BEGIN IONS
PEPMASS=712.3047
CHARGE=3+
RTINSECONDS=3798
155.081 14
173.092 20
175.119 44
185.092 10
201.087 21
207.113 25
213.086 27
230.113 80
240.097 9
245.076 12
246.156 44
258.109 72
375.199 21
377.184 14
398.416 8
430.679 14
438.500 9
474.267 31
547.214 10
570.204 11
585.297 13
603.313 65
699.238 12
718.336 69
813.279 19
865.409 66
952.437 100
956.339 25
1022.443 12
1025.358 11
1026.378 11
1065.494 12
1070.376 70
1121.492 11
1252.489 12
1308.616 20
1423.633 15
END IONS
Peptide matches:
1. (cam)-AEMGEHDENISFDEVEAR [tentative]
2. AEMGEH(cam)DENISFDEVEAR [speculative]
The site of the modification is ambiguous.
Neutral mass: 2133.892 Da
Peak identities for the leading candidate: 173.092 is int. EA-CO, 175.119 is y1, 201.087 is int. EA, 230.113 is a2, 240.097 is b2-H2O, 245.076 is int. DE, 246.156 is y2, 258.109 is b2, 375.199 is y3, 474.267 is y4, 585.297 is y5-H2O, 603.313 is y5, 718.336 is y6, 865.409 is y7, 952.437 is y8, 956.339 is b8, 1070.376 is b9, 1252.489 is b11-H2O, 1308.616 is y11, 1423.633 is y12

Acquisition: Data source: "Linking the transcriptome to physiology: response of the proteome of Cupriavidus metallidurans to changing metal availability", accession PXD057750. This sample is of Cupriavidus metallidurans CH34 origin. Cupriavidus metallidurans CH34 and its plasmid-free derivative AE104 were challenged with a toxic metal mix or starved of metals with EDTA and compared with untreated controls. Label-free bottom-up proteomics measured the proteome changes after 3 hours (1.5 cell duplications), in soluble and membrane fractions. Conditions of this sample: medium: Tris-buffered mineral salt medium with sodium gluconate. The protease used was trypsin. Instrument and fragmentation method: Orbitrap Exploris 480, HCD.